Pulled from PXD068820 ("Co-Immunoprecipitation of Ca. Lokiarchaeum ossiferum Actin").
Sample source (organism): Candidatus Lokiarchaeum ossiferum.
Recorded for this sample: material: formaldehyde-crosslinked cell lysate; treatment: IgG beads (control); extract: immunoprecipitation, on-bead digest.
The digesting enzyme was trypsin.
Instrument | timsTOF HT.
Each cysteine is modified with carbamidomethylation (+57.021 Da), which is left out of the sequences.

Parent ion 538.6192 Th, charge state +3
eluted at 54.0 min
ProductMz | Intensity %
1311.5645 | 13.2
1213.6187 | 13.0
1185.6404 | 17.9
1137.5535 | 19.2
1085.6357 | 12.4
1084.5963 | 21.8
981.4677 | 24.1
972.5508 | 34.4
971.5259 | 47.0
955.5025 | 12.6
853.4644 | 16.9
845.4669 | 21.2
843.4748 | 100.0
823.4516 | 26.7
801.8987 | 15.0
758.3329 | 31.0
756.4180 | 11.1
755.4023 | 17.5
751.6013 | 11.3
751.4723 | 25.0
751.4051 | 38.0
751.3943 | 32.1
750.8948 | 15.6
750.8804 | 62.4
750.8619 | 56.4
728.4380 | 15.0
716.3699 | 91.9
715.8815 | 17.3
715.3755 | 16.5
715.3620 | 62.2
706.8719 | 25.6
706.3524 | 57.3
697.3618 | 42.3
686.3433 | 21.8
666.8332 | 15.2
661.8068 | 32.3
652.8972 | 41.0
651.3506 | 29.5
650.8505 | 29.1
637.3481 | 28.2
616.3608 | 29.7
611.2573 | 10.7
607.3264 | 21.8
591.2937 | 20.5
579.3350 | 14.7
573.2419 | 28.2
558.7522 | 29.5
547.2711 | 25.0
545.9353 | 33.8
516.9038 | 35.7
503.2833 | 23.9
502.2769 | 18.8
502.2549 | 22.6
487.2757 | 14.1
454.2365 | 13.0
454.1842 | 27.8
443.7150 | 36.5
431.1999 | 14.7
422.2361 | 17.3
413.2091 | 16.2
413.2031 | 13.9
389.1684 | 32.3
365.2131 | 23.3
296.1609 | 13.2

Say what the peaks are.
296.1609 = b3-H2O, 365.2131 = y3, 422.2361 = y7 2+, 502.2769 = y4, 650.8505 = y11 2+, 651.3506 = y11 2+ M+1, 706.3524 = y12-H2O 2+, 715.3755 = y12 2+, 715.8815 = y12 2+ M+1, 728.4380 = y6, 750.8948 = y13 2+, 843.4748 = y7, 971.5259 = y8, 981.4677 = b9-H2O, 1084.5963 = y9, 1185.6404 = y10

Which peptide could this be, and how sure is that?
IAEDTLQDIIHFAK, 0.99